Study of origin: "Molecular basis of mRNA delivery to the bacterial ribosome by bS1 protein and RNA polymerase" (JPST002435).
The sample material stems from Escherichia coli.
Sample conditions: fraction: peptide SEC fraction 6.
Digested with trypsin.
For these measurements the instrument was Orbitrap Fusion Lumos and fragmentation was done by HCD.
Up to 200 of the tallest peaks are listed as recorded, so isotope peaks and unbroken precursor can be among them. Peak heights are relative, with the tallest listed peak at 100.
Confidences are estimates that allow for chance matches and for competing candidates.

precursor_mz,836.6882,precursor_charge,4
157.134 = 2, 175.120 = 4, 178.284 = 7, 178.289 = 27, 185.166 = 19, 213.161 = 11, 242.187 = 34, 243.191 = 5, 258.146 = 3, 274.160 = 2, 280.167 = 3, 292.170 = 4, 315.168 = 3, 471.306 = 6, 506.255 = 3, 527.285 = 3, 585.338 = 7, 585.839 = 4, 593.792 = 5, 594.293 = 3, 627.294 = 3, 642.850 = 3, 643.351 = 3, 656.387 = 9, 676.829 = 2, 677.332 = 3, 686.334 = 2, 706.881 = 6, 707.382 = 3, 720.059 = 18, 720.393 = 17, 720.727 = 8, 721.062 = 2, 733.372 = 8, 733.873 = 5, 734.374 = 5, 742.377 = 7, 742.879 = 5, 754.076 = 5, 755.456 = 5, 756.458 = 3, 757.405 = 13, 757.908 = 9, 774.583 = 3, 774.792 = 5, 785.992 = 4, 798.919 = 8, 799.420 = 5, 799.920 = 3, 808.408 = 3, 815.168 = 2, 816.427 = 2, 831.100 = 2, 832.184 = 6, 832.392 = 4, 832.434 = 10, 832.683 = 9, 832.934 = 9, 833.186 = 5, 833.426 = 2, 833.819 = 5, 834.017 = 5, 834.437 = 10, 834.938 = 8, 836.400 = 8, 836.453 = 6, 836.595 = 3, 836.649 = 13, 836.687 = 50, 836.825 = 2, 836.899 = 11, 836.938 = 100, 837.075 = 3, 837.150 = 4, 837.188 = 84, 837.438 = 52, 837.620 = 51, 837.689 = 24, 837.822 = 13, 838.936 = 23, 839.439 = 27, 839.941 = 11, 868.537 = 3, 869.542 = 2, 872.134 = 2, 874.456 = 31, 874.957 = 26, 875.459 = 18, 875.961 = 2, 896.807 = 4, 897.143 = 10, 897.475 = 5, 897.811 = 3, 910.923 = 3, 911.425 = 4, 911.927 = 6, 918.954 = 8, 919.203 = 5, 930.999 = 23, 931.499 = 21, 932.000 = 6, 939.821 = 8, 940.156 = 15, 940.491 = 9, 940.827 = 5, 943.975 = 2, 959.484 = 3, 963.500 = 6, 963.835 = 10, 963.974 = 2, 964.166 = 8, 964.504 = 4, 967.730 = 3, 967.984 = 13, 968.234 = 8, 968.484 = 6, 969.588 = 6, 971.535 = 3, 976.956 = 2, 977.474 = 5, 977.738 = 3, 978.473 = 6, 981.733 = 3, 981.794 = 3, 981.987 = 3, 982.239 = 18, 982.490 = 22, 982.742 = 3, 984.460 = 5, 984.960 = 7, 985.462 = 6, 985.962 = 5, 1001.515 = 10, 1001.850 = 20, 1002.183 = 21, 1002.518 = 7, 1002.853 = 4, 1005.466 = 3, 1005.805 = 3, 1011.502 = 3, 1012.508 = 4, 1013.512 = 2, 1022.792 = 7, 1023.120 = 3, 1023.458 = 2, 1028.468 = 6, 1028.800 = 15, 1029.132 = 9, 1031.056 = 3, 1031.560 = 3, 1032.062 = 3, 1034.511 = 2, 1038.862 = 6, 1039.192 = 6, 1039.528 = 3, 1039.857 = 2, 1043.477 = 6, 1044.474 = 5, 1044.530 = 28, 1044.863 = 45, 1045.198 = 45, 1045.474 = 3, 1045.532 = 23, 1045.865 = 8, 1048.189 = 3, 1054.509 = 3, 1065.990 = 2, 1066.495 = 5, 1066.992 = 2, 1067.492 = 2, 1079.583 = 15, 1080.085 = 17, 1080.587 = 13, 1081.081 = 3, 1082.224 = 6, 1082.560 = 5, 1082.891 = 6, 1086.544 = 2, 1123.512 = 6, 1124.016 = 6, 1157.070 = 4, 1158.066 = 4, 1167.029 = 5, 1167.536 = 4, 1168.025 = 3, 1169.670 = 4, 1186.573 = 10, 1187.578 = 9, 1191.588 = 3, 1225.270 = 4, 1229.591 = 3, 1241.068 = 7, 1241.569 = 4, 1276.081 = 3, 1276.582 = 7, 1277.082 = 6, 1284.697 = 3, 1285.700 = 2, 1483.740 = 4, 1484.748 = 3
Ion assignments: 175.12 = y1; 471.31 = y4; 656.39 = y6; 755.46 = y7; 868.54 = y8; 969.59 = y9; 1169.67 = y11; 585.34 = y11^2; 1284.70 = y12; 642.85 = y12^2; 706.88 = y13^2; 757.41 = y14^2; 838.94 = y15^2; 874.46 = y16^2; 931.00 = y17^2; 1031.06 = y19^2; 1079.58 = y20^2; 720.06 = y20^3; 896.81 = y25^3; 939.82 = y26^3; 963.50 = y27^3; 1001.52 = y28^3; 1044.53 = y29^3; 1082.22 = y30^3; 213.16 = b2; 527.29 = b5; 1186.57 = b11; 593.79 = b11^2; 1483.74 = b14; 742.38 = b14^2; 798.92 = b15^2; 834.44 = b16^2; 676.83 = b13-H2O^2; 733.37 = b14-H2O^2; 1229.59 = b23-H2O^2; 185.17 = a2; 832.18 = prec-H2O^4; 832.43 = prec-NH3^4; 836.69 = prec^4; 585.84 = y11^2+i; 594.29 = b11^2+i; 643.35 = y12^2+i; 677.33 = b13-H2O^2+i; 707.38 = y13^2+i; 720.39 = y20^3+i; 720.73 = y20^3+2i; 721.06 = y20^3+3i; 733.87 = b14-H2O^2+i; 734.37 = b14-H2O^2+2i; 742.88 = b14^2+i; 756.46 = y7+i; 757.91 = y14^2+i; 799.42 = b15^2+i; 799.92 = b15^2+2i; 832.68 = prec-NH3^4+i; 832.93 = prec-NH3^4+2i; 833.19 = prec-NH3^4+3i; 834.94 = b16^2+i; 836.94 = prec^4+i; 837.19 = prec^4+2i; 837.44 = prec^4+3i; 839.44 = y15^2+i; 839.94 = y15^2+2i; 869.54 = y8+i; 874.96 = y16^2+i; 875.46 = y16^2+2i; 875.96 = y16^2+3i; 897.14 = y25^3+i; 897.48 = y25^3+2i; 897.81 = y25^3+3i; 931.50 = y17^2+i; 932.00 = y17^2+2i; 940.16 = y26^3+i; 940.49 = y26^3+2i; 940.83 = y26^3+3i; 963.84 = y27^3+i; 964.17 = y27^3+2i; 964.50 = y27^3+3i; 1001.85 = y28^3+i; 1002.18 = y28^3+2i; 1002.52 = y28^3+3i; 1031.56 = y19^2+i; 1032.06 = y19^2+2i; 1044.86 = y29^3+i; 1045.20 = y29^3+2i; 1045.53 = y29^3+3i; 1080.09 = y20^2+i; 1080.59 = y20^2+2i; 1081.08 = y20^2+3i; 1082.56 = y30^3+i; 1082.89 = y30^3+2i; 1187.58 = b11+i; 1285.70 = y12+i; 1484.75 = b14+i
Sequence: VLENAEGDRTTPSIIAYTQDGE[Methyl]TLVGQPAKR
Probability correct: 85%
Modifications: methylation on E22
Chemical formula: C143H235N41O51
Calculated mass: 3342.7056 Da
Error: +5.4 ppm
Intensity explained: 65%
Bond coverage: 21 of 30
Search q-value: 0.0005
Organism: Escherichia coli
Neutral mass: 3342.724 Da